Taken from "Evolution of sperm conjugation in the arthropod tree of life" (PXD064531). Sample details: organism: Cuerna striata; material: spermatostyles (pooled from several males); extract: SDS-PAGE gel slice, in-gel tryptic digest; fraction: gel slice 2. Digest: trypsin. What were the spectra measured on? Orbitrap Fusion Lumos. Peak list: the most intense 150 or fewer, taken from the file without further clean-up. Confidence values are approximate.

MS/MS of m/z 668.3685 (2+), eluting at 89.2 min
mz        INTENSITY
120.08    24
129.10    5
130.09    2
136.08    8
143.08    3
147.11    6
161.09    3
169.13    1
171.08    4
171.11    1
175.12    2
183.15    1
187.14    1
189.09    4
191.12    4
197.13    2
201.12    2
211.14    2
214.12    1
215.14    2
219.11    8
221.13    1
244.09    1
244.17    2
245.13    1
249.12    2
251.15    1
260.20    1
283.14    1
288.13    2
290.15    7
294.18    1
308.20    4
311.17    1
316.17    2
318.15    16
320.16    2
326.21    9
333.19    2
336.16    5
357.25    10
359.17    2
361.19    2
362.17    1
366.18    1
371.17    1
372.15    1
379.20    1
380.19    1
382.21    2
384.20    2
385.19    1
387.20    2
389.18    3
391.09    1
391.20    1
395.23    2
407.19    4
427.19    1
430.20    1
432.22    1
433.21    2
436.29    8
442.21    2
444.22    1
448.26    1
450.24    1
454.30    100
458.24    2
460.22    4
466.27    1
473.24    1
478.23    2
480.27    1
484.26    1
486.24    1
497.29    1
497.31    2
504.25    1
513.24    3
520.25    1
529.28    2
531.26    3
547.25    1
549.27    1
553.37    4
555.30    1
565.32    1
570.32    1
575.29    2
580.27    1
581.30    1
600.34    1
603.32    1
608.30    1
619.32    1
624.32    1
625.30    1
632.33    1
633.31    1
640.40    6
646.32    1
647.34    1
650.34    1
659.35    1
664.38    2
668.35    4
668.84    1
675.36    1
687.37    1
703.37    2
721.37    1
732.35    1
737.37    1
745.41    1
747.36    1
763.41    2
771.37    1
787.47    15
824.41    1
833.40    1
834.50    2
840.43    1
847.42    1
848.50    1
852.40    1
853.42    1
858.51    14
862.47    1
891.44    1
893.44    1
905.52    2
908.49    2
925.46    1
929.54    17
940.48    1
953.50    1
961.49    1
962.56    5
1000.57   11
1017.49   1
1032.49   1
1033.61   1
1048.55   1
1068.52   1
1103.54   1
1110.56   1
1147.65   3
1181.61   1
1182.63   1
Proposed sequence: STFAAAFSVPPLK 99%
PTMs: none | Monoisotopic mass: 1334.7234 Da | Precursor mass error: -0.7 ppm | Cleavages seen: 11 of 12 | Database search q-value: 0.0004 | From protein: PLAT domain-containing protein (g.19233, A0A1B6GEY0) | Order not shown by the fragments: S1-T2
Peak assignments: y4 at 454.30 | imm F at 120.08 | y9 at 929.54 | b3-H2O at 318.15 | y7 at 787.47 | y8 at 858.51 | y10 at 1000.57 | y3 at 357.25 | internal FA at 219.11 | y4-H2O at 436.29 | internal FAA at 290.15 | y6 at 640.40 | y1 at 147.11 | b3 at 336.16 | y1-H2O at 129.10 | b2 at 189.09 | b4 at 407.19 | y5 at 553.37 | b2-H2O at 171.08 | internal PPL at 308.20 | internal FA-CO at 191.12 | b5-H2O at 460.22 | a2 at 161.09 | y11 at 1147.65 | internal AA at 143.08 | b4-H2O at 389.18 | b6-H2O at 531.26 | internal FAAA at 361.19 | internal TF at 249.12 | internal TFA at 320.16 | b5 at 478.23 | y1-NH3 at 130.09 | internal PL at 211.14 | internal VP at 197.13 | internal AAA at 214.12 | internal TF-CO at 221.13 | y2 at 260.20 | internal VPP at 294.18 | internal PL-CO at 183.15 | internal VP-CO at 169.13 | a4 at 379.20 | a5 at 450.24 | internal TFAA at 391.20 | b6 at 549.27 | b10-H2O at 961.49 | y11-H2O²⁺ at 565.32 | precursor-H2O²⁺ at 659.35